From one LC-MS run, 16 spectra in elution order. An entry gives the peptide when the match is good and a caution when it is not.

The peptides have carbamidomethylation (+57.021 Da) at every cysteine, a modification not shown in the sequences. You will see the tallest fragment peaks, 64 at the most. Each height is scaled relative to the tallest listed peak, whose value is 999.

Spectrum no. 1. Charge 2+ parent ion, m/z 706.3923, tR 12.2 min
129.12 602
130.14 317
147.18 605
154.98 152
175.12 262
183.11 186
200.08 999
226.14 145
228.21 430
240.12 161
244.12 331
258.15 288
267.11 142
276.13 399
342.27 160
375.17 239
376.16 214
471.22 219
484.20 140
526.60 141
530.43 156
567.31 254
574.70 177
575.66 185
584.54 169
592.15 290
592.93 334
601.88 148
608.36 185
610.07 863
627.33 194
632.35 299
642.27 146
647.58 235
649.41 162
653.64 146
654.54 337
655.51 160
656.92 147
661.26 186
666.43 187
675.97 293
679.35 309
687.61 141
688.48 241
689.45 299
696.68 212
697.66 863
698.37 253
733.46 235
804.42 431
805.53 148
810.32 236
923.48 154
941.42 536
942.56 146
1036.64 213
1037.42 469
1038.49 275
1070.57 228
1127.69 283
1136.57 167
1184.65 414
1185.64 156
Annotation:
175.12,y1
267.11,b2-H2O
608.36,b5
642.27,y11++
697.66,parent-H2O++
804.42,y7
805.53,y7 isotope
1036.64,b9
1127.69,y10
Shortlist: {"KRPLLQNADSNR": 0.75}

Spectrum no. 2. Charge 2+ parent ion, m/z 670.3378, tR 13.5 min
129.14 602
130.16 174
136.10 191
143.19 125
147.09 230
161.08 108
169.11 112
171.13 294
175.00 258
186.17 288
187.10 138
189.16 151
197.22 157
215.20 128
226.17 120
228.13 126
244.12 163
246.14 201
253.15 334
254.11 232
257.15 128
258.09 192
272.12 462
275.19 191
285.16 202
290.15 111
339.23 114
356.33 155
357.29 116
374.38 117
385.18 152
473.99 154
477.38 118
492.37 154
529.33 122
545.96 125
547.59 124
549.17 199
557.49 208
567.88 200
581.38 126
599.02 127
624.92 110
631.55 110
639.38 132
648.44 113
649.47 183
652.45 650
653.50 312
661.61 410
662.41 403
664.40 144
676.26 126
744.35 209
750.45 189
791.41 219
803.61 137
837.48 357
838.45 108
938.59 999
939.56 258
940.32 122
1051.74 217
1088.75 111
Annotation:
136.10,Y immonium
175.00,y1
257.15,b2
549.17,b4
661.61,parent-H2O++
791.41,y6
Shortlist: {"KKYEEEVVCR": 0.30}

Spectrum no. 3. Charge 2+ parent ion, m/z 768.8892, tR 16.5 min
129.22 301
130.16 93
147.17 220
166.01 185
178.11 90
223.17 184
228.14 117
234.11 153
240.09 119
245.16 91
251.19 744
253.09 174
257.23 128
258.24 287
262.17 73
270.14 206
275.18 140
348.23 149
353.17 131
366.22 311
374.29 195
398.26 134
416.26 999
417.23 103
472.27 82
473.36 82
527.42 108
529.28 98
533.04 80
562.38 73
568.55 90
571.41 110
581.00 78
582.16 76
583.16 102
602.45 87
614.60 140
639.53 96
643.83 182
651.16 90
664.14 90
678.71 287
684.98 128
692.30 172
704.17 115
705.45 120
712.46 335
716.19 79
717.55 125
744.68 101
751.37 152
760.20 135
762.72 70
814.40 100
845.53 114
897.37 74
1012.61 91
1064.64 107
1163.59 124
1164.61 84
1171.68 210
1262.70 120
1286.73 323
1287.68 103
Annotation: no assignments
Shortlist: no reliable match

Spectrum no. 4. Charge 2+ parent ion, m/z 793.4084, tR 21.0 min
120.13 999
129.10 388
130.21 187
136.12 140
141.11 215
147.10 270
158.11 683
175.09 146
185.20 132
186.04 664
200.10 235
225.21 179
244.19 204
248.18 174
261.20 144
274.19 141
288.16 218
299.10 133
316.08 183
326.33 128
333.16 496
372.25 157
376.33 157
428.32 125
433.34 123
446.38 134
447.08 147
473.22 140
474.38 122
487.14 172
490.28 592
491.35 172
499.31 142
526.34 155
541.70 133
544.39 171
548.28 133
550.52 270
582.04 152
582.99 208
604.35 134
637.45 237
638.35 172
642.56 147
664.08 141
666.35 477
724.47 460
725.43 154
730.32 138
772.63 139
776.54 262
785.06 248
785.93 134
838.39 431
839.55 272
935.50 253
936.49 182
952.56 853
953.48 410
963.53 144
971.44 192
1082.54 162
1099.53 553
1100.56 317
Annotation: no assignments
Shortlist: no reliable match

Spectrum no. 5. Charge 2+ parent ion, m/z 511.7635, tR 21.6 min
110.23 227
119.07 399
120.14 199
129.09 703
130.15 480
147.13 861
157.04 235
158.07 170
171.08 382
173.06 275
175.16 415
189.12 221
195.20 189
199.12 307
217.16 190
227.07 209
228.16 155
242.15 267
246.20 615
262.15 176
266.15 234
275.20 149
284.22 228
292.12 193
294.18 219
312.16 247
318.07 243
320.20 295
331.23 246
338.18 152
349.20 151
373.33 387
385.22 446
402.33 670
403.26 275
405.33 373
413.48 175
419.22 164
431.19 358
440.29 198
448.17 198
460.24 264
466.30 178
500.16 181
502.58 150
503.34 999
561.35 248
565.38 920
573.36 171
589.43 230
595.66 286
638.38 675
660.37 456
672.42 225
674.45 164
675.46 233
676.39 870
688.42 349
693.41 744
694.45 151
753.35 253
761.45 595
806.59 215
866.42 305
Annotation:
120.14,F immonium
129.09,a1
175.16,y1
242.15,a2
246.20,y4++
385.22,b3
561.35,a5
589.43,b5
638.38,y5
688.42,b6
753.35,y6
866.42,y7
Shortlist: {"RLDFGVCR": 0.98}
From protein: ATP phosphoribosyltransferase (hisG, P57200)

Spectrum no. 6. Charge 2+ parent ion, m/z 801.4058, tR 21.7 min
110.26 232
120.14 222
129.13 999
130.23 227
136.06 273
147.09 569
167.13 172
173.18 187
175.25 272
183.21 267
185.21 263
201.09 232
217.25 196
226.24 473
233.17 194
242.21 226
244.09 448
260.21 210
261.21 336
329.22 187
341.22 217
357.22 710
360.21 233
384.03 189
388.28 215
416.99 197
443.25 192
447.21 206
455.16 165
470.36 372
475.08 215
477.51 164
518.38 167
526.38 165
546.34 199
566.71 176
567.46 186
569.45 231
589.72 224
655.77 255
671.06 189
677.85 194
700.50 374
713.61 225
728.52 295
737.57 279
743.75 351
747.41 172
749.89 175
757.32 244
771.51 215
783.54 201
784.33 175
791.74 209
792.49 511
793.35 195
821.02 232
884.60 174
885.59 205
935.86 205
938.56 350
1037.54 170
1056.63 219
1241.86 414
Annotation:
110.26,H immonium
120.14,F immonium
129.13,y1-H2O
136.06,Y immonium
147.09,y1 or a2
175.25,b2
242.21,y2-H2O
260.21,y2
357.22,y3
447.21,a4
470.36,y4
475.08,b4
518.38,a5
546.34,b5
728.52,b13++
792.49,parent-H2O++
1056.63,y9
Shortlist: {"SSYHASFQSHLPIK": 0.80}

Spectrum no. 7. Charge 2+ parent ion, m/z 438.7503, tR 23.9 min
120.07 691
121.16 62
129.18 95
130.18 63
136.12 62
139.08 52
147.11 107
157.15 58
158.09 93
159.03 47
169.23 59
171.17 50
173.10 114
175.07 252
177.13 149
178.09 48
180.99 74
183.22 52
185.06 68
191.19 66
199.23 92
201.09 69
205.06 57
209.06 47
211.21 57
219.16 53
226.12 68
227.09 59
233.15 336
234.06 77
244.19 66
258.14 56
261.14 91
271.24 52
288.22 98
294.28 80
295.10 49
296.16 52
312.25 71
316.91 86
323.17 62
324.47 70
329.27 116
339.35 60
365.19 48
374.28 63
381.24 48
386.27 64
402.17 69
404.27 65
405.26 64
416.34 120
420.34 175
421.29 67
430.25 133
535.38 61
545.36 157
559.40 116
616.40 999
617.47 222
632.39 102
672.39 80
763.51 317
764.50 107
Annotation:
120.07,F immonium
157.15,y1-H2O
158.09,y1-NH3
175.07,y1
233.15,a2
261.14,b2
271.24,y2-NH3
288.22,y2
416.34,y3
545.36,y4
616.40,y5
617.47,y5 isotope
763.51,y6
764.50,y6 isotope
Shortlist: {"LFAEQIR": 0.95}
From protein: Pyruvate dehydrogenase E1 component (aceE, P57301)

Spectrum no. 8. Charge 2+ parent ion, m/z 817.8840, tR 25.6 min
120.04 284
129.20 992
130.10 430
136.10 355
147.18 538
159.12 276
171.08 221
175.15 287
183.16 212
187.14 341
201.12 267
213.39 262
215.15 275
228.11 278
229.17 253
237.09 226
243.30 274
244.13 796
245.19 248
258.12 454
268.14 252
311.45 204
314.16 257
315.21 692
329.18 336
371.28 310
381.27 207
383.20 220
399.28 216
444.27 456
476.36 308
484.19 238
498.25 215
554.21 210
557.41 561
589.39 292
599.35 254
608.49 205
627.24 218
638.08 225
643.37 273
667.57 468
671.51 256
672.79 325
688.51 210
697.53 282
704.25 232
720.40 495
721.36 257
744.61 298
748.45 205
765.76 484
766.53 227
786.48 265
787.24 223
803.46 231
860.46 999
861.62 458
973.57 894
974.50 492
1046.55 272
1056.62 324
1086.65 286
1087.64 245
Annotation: no assignments
Shortlist: unassigned

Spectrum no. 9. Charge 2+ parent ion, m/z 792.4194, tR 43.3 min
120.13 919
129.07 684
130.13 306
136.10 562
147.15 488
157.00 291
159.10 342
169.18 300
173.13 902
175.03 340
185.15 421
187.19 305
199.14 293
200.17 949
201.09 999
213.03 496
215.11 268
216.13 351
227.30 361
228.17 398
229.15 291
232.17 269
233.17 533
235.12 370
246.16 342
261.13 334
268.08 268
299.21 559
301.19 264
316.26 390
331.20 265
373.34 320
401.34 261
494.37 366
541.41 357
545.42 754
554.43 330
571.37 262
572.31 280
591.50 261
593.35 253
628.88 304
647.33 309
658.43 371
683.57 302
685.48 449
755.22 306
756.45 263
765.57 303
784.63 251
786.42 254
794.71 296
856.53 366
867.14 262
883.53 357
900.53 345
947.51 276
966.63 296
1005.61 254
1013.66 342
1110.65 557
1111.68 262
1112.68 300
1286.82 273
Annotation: no assignments
Shortlist: no reliable match

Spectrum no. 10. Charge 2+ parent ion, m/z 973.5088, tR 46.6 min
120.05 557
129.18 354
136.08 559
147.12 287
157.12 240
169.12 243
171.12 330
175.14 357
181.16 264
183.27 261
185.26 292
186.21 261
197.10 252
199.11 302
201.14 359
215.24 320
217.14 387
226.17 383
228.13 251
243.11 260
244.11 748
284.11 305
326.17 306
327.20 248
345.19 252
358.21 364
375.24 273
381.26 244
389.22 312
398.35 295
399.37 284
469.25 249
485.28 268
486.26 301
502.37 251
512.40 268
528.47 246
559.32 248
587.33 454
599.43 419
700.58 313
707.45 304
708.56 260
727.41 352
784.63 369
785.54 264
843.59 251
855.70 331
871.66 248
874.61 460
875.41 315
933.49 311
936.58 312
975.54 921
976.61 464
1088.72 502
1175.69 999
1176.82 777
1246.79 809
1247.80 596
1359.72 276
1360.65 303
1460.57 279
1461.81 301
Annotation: no assignments
Shortlist: not identified

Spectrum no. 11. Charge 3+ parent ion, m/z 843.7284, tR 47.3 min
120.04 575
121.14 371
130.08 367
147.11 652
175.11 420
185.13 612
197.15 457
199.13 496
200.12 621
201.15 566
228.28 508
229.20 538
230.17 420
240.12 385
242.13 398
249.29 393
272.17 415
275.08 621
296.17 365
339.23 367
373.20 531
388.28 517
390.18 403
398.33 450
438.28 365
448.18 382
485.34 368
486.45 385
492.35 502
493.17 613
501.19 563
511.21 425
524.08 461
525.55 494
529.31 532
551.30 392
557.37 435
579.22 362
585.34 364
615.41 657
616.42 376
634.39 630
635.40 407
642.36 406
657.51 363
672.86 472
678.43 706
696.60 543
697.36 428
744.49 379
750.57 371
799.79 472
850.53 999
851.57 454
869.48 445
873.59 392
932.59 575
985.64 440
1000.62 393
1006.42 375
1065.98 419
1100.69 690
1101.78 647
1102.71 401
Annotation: no assignments
Shortlist: unidentified

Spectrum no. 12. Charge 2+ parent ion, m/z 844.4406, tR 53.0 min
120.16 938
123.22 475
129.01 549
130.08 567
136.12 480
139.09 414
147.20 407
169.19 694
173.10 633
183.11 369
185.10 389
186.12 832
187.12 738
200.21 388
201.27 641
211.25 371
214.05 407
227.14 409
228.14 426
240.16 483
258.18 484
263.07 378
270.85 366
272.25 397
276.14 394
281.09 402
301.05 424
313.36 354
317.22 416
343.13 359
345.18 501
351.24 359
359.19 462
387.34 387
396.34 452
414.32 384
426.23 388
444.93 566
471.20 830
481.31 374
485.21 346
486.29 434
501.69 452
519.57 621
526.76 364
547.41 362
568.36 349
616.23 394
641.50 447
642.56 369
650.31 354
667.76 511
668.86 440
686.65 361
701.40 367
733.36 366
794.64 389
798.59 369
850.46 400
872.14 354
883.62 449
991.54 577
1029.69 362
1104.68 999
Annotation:
147.20,y1
186.12,a2
214.05,b2
276.14,y2
343.13,b3
471.20,b4
547.41,y5
991.54,y9
1104.68,y10
Shortlist: {"NVEQILDETVASIEK": 0.90}
From protein: Replicative DNA helicase DnaB (dnaB, P57611)

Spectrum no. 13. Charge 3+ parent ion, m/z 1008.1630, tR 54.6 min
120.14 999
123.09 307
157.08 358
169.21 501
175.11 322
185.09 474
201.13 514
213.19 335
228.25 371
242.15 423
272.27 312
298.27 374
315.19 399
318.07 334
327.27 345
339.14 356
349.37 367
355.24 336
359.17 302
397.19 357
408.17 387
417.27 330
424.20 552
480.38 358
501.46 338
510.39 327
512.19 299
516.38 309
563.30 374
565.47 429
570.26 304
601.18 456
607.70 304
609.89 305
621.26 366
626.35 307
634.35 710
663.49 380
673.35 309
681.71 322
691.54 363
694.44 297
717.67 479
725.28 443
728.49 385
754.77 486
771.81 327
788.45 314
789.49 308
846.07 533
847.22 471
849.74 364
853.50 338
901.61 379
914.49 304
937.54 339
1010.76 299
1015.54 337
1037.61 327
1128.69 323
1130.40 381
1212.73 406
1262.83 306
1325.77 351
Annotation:
120.14,F immonium
349.37,y3
480.38,y4
634.35,y6
849.74,y16++
1015.54,y9
1128.69,y10
1212.73,b11
1325.77,b12
Shortlist: {"ITSNSVMNAFFIPSLGSQIYAM(+15.99)PGMTTK": 0.65}

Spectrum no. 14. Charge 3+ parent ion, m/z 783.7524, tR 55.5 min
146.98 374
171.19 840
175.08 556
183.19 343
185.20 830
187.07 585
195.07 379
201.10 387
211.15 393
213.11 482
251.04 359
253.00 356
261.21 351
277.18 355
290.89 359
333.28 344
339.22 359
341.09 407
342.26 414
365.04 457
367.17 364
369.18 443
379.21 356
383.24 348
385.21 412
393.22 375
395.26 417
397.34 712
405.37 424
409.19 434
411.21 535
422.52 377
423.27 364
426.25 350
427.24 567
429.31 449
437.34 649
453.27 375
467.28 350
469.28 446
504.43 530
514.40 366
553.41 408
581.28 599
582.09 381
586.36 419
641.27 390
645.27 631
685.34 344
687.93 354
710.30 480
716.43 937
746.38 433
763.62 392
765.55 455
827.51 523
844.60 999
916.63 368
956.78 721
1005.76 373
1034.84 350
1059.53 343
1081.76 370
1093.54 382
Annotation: no assignments
Shortlist: unassigned

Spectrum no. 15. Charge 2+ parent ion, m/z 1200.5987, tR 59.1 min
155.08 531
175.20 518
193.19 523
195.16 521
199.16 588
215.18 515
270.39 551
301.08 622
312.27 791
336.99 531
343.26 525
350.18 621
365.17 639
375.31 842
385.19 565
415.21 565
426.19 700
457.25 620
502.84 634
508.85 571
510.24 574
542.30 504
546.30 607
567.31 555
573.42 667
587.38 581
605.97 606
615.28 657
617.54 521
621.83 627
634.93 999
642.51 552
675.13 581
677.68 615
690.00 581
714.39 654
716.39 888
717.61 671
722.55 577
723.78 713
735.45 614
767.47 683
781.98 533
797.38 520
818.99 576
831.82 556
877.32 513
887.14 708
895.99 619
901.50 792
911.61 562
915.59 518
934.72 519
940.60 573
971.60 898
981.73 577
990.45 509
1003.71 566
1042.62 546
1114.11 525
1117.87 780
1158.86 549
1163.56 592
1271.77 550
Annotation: no assignments
Shortlist: unassigned

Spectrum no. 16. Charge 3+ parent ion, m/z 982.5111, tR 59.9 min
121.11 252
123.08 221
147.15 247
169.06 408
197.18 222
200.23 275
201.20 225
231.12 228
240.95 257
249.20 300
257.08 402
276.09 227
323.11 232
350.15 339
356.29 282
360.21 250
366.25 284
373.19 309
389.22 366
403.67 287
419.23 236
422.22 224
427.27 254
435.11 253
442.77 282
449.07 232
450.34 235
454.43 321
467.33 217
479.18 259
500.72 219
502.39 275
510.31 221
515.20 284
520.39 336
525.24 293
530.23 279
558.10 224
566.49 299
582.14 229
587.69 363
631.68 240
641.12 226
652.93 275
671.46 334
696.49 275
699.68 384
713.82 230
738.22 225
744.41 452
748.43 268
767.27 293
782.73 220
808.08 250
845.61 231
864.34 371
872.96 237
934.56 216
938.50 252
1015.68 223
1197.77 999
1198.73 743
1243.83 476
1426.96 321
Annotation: no assignments
Shortlist: no reliable match

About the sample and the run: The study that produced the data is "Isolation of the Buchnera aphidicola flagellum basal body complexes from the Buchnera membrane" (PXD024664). This one is from Buchnera aphidicola str. APS (Acyrthosiphon pisum). Recorded for this sample: strain: APS (symbiont of Acyrthosiphon pisum); material: Buchnera cells isolated from pea aphids; host: Acyrthosiphon pisum line LSR1, 4th instar. Protease for the digest: trypsin. Spectrometer: Orbitrap Fusion. Fragments were measured at unit resolution, so match them within 0.5 m/z.